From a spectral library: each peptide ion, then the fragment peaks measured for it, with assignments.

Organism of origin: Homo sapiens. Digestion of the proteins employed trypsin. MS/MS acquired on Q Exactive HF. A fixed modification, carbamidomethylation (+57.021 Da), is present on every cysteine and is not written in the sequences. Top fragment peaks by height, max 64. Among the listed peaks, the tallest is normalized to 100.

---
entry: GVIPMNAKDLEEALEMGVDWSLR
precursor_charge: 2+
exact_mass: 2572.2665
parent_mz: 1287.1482
peaks:
- [120.081, 5.9]
- [129.103, 28.9, "a2"]
- [153.102, 5.4]
- [157.097, 14.9, "b2"]
- [175.119, 25.4, "y1"]
- [201.105, 14.2, "internal PM-CO"]
- [229.101, 21.4, "internal PM"]
- [230.079, 7.9]
- [246.129, 4.9]
- [260.198, 6.0]
- [270.181, 15.0, "b3"]
- [284.124, 30.3]
- [288.205, 6.4, "y2"]
- [306.023, 9.5]
- [315.165, 6.2, "internal AKD"]
- [343.143, 52.3, "internal PMN"]
- [367.235, 6.0, "b4"]
- [375.233, 13.0, "y3"]
- [414.180, 42.3, "internal PMNA"]
- [429.208, 5.5, "internal NAKD"]
- [525.253, 6.7]
- [542.276, 30.0, "internal PMNAK"]
- [543.289, 5.7]
- [561.315, 100.0, "y4"]
- [639.293, 15.1]
- [657.299, 14.8, "internal PMNAKD"]
- [676.342, 19.3, "y5"]
- [770.383, 14.9]
- [775.416, 6.4, "y6"]
- [832.437, 42.5, "y7"]
- [899.423, 7.9]
- [963.475, 36.6, "y8"]
- [1038.507, 5.8, "y18^2"]
- [1038.986, 4.8]
- [1039.547, 7.7, "b10"]
- [1060.940, 5.0]
- [1092.509, 34.8, "y9"]
- [1099.499, 7.9]
- [1143.537, 5.8, "b21^2"]
- [1144.033, 14.7, "y20-NH3^2"]
- [1152.560, 95.3, "y20^2"]
- [1153.536, 15.0]
- [1205.594, 23.1, "y10"]
- [1209.084, 8.1, "y21^2"]
- [1209.582, 20.6, "y21^2 iso1"]
- [1261.706, 7.0]
- [1262.677, 12.9]
- [1276.631, 43.4, "y11"]
- [1337.684, 5.0]
- [1341.586, 4.8]
- [1405.686, 35.4, "y12"]
- [1406.656, 8.3]
- [1522.820, 8.6]
- [1534.713, 22.7, "y13"]
- [1610.816, 7.4, "b15"]
- [1647.818, 30.5, "y14"]
- [1648.780, 17.1]
- [1743.714, 5.8]
- [1762.834, 50.9, "y15"]
- [1890.889, 18.9]
- [1891.918, 13.6]
- [1962.964, 12.7]
- [2304.121, 6.7, "y20"]
- [2305.034, 7.4]
Estimated confidence: 0.90

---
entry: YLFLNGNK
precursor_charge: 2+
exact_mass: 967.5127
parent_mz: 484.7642
peaks:
- [103.090, 1.2]
- [109.616, 1.2]
- [110.072, 1.8]
- [117.295, 1.3]
- [119.049, 2.0]
- [120.081, 13.1, "F immonium"]
- [129.102, 17.6, "y1-H2O"]
- [136.076, 100.0, "Y immonium"]
- [147.044, 1.6]
- [147.113, 2.3, "y1"]
- [159.092, 1.7]
- [160.761, 1.1]
- [172.072, 2.5, "internal NG"]
- [175.119, 2.7]
- [185.166, 2.8]
- [233.166, 10.4]
- [249.160, 59.1, "a2"]
- [261.158, 13.2, "y2"]
- [277.154, 9.9, "b2"]
- [283.141, 1.5]
- [286.113, 1.6, "internal NGN"]
- [305.975, 3.4]
- [313.154, 1.7]
- [318.176, 8.8, "y3"]
- [380.159, 1.5]
- [397.186, 1.5]
- [398.166, 1.7]
- [415.192, 3.0, "y4-NH3"]
- [432.220, 19.3, "y4"]
- [470.607, 1.4]
- [510.268, 1.5]
- [545.306, 11.0, "y5"]
- [612.341, 1.6]
- [656.405, 3.1]
- [674.364, 1.6]
- [675.342, 5.4, "y6-NH3"]
- [689.214, 1.7]
- [692.374, 38.2, "y6"]
- [693.365, 1.7]
- [772.359, 1.5]
- [805.459, 3.0, "y7"]
- [962.591, 1.8]
Estimated confidence: 0.99

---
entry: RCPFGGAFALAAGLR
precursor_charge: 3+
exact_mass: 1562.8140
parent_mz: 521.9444
peaks:
- [120.081, 100.0, "F immonium"]
- [129.103, 6.9]
- [129.962, 4.8]
- [132.049, 4.6]
- [136.076, 7.1]
- [157.133, 12.0]
- [175.119, 12.2, "y1"]
- [259.119, 8.3]
- [264.050, 5.2]
- [345.222, 10.3, "y3"]
- [346.628, 4.9]
- [352.261, 5.8]
- [416.261, 34.0, "y4"]
- [482.732, 7.3]
- [487.297, 67.0, "y5"]
- [600.381, 38.4, "y6"]
- [671.419, 31.0, "y7"]
- [675.302, 31.4, "b6"]
- [718.339, 26.6, "a7"]
- [746.337, 67.1, "b7"]
- [818.484, 9.8, "y8"]
- [865.414, 24.0, "a8"]
- [893.405, 10.8, "b8"]
- [936.439, 11.5]
- [964.439, 31.4, "b9"]
- [965.418, 8.6]
Estimated confidence: 0.99

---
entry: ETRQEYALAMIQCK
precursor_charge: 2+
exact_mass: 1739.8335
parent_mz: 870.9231
peaks:
- [101.072, 9.9, "Q immonium"]
- [110.071, 9.3]
- [129.102, 48.5, "y1-H2O"]
- [130.086, 9.1, "y1-NH3"]
- [133.043, 33.2, "C(cam) immonium"]
- [147.113, 42.9, "y1"]
- [165.218, 9.6]
- [208.409, 13.9]
- [218.080, 9.0]
- [307.143, 96.3, "y2"]
- [332.102, 47.5]
- [349.190, 14.4]
- [411.229, 12.0]
- [417.189, 40.1, "y3-H2O"]
- [418.176, 47.8, "y3-NH3"]
- [419.185, 10.5]
- [431.329, 8.9]
- [435.198, 11.8, "y3"]
- [478.226, 10.2]
- [496.245, 11.9, "b8^2"]
- [621.231, 10.2]
- [644.298, 9.6, "b5"]
- [688.367, 49.8]
- [758.578, 8.9]
- [806.378, 9.3]
- [862.410, 15.1, "precursor-NH3^2"]
- [876.455, 14.0]
- [878.398, 19.0, "b7"]
- [925.584, 10.1]
- [991.458, 11.5]
- [1062.515, 50.7, "b9"]
- [1080.493, 18.4]
- [1165.560, 17.1, "a10"]
- [1193.570, 100.0, "b10"]
- [1250.576, 11.4]
- [1278.636, 15.8]
- [1306.655, 24.0, "b11"]
- [1307.632, 14.8]
- [1434.692, 36.7, "b12"]
Estimated confidence: 0.99